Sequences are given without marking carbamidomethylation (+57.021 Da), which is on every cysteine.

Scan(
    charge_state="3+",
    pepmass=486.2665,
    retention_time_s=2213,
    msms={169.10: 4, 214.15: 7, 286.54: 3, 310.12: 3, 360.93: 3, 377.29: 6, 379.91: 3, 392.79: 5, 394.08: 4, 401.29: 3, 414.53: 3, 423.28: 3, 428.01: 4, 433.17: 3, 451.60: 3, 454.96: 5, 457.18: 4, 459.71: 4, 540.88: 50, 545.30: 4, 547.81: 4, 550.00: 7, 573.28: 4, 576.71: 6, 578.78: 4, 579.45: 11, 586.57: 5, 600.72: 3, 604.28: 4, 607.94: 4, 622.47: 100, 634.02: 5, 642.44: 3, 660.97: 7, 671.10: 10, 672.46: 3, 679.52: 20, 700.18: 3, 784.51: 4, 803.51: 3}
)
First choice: VNYPAKPTLYYK (prob. 99%)
PTMs: none | Chemical formula: C71H105N15O18 | Monoisotopic mass: 1455.7762 Da | Share of listed intensity explained: 62% | Backbone bonds with an ion: 5 of 11 | Protein: Beta-2-glycoprotein 1 (APOH, P02749) | Location: 216-227 | Taxon: Homo sapiens | Measured neutral mass: 1455.778 Da | Specificity: one end was not made by the enzyme | Order not fixed by the main ion series: P4-A5, P7-K12
Annotated peaks: {"784.51": "y6+", "392.79": "y6++", "540.88": "y9++", "622.47": "y10++", "679.52": "y11++", "214.15": "b2+", "377.29": "b3+", "545.30": "b5+", "671.10": "y11-NH3++"}

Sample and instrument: The sample material stems from Homo sapiens. The sample: material: blood plasma, immunodepleted of 14 abundant proteins. Proteins were subjected to digestion with trypsin. Setup: LTQ Orbitrap Elite, CID. Fragments were measured at unit resolution, so match them within 0.5 m/z.